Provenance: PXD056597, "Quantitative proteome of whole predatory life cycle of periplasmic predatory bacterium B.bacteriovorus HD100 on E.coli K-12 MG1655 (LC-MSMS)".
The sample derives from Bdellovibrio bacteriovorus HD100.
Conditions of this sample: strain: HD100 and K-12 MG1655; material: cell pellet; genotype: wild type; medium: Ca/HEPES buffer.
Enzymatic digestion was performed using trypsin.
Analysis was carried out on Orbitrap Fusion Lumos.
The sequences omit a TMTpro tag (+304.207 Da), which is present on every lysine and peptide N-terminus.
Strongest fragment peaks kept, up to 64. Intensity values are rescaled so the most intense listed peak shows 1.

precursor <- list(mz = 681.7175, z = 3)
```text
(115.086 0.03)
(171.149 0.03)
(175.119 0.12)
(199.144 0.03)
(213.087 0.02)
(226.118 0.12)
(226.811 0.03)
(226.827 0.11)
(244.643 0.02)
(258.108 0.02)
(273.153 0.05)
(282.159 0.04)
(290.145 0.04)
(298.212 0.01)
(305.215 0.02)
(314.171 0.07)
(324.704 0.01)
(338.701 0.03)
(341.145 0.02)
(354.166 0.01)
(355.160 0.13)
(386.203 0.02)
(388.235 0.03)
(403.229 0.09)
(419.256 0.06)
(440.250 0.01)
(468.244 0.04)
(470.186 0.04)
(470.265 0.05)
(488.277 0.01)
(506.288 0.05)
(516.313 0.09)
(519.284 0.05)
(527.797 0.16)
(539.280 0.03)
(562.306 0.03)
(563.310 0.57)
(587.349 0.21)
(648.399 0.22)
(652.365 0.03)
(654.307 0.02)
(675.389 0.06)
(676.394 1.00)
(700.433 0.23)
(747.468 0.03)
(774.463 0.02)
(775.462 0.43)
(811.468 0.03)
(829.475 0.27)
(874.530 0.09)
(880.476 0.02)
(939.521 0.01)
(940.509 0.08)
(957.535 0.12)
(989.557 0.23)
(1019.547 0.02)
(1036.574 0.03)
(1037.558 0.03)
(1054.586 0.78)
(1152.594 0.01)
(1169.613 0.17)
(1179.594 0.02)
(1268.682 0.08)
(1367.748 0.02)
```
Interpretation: NSGIVVDPQELALLDR [0.99]
Modifications: only the fixed ones
Formula: C83[13C]7H152N22[15N]2O29
Calculated mass: 2042.1333 Da
Precursor mass error: -1.3 ppm
Source protein: Lipoprotein (Bd1205, Q6MNN9)
Residues: 58-73
Protein's organism: Bdellovibrio bacteriovorus
Ion assignments:
175.12  y1
290.15  y2
403.23  y3
516.31  y4
587.35  y5
700.43  y6
829.48  y7
957.54  y8
1054.59  y9
527.80  y9^2
1169.61  y10
1268.68  y11
1367.75  y12
419.26  b1
506.29  b2
563.31  b3
676.39  b4
775.46  b5
874.53  b6
989.56  b7
386.20  y3-NH3
811.47  y7-H2O
939.52  y8-H2O
940.51  y8-NH3
470.27  y8-H2O^2
1036.57  y9-H2O
1037.56  y9-NH3
519.28  y9-NH3^2
1152.59  y10-NH3
488.28  b2-H2O
648.40  a4
747.47  a5
171.15  VV-CO internal
199.14  VV internal
213.09  DP internal
226.12  PQ internal
258.11  QE internal
298.21  LAL internal
314.17  VVD internal
341.15  DPQ internal
355.16  PQE internal
468.24  PQEL internal
470.19  DPQE internal
539.28  PQELA internal
652.37  PQELAL internal
305.22  cleaved tag